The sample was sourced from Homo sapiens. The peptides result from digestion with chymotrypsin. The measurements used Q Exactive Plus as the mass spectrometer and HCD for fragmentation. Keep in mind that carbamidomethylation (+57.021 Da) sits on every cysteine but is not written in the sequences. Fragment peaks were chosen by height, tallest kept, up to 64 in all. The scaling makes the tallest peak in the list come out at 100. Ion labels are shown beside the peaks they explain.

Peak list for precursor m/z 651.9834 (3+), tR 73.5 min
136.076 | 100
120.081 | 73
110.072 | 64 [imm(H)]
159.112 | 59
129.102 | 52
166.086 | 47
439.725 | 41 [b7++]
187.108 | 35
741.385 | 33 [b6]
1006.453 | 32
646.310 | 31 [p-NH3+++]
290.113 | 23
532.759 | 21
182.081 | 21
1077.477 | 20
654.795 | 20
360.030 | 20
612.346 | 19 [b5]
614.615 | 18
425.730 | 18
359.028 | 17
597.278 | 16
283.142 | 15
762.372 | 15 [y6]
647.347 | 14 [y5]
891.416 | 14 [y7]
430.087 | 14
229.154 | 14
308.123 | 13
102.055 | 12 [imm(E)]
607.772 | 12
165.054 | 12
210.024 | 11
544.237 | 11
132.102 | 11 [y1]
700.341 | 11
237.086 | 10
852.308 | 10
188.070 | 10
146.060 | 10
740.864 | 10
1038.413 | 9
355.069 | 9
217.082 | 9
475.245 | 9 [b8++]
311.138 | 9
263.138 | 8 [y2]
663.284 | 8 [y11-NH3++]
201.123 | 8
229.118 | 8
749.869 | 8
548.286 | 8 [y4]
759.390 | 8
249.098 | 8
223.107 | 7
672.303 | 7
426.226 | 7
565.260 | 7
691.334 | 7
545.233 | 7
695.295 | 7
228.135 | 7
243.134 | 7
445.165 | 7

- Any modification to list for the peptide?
  The answer is no.

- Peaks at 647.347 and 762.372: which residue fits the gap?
  The interval measures 115.025 and matches aspartate (D), residue mass 115.027.

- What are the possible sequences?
  1) LRNIDEHANEDVERML 0.99

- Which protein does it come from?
  Ras-related protein Rab-10 (RAB10, P61026), residues 104 to 119.

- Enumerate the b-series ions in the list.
  b5, b6, b7 and b8.

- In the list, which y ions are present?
  y1, y2, y4, y5, y6 and y7.

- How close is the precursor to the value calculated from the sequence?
  Referenced to the computed m/z of 651.9864, the error is -4.6 ppm.